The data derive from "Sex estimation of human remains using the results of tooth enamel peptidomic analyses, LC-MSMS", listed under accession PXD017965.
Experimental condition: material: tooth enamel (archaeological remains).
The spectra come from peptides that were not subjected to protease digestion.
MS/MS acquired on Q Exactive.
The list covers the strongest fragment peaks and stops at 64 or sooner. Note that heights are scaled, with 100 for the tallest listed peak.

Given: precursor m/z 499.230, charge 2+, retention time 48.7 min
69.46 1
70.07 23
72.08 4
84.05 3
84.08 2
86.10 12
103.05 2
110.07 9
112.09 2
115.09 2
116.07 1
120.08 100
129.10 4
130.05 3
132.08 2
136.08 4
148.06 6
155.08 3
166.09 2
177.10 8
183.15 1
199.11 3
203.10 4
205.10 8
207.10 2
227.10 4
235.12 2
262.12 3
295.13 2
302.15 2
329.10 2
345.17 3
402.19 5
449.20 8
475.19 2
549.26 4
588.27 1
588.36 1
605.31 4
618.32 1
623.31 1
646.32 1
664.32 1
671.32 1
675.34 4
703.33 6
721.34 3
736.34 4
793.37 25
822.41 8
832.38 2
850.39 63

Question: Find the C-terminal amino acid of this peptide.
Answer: Glutamate [E].

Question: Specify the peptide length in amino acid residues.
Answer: It contains 9 residues.

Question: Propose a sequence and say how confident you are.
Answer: FGGMRPGFE (0.99)

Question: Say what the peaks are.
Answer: 120.08 [immonium F] | 793.37 [y7] | 70.07 [immonium P] | 449.20 [y4] | 205.10 [b2] | 177.10 [a2] | 148.06 [y1] | 703.33 [b7] | 402.19 [GGMR internal] | 605.31 [y5] | 675.34 [a7] | 549.26 [b5] | 736.34 [y6] | 262.12 [b3] | 155.08 [PG internal] | 130.05 [y1-H2O] | 84.05 [immonium E-H2O] | 345.17 [GMR internal] | 295.13 [y2] | 832.38 [y8-H2O] | 302.15 [PGF internal] | 112.09 [immonium R-NH3] | 646.32 [b6] | 618.32 [a6]

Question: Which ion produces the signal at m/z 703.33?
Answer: The peak at m/z 703.33 is b7: the first 7 residues (FGGMRPG), charge 1+.

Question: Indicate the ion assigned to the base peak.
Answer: The m/z 120.08 peak is immonium F, meaning the immonium ion of phenylalanine.